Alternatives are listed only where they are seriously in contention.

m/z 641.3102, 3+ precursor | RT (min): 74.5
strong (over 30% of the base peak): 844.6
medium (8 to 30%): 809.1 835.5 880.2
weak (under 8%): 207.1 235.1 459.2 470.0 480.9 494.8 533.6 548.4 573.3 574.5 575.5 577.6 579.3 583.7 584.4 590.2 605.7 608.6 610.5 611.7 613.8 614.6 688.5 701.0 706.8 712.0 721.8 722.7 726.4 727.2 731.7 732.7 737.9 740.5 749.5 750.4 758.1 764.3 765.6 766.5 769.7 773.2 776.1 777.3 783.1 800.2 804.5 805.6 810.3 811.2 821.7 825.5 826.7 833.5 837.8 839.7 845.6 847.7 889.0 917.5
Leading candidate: YAASSYLSLTDSDWKSK (confidence 99%)
Modifications: none
Calculated mass: 1920.9105 Da
Intensity explained: 59%
Neutral mass: 1920.909 Da
Residues the ladder does not order: Y6-L7, S8-K17
Peak annotations: 844.6 -> y15(2+), 809.1 -> y14(2+), 880.2 -> y16(2+), 835.5 -> y15-18(2+), 765.6 -> y13(2+), 721.8 -> y12(2+), 235.1 -> b2, 207.1 -> a2, 583.7 -> y10(2+)

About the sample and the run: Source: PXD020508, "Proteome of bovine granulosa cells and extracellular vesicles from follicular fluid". Taxonomy: Bos taurus. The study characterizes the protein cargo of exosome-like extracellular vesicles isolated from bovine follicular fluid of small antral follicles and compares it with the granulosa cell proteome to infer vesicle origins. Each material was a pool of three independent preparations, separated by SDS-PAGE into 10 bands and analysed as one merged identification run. The sample: material: follicular fluid extracellular vesicles; setting: small antral follicles 3-6 mm; extract: SDS-PAGE 10 bands, in-gel trypsin digest. Digest: trypsin. MS/MS acquired on LTQ Orbitrap Velos. Fragment tolerance: 0.5 m/z.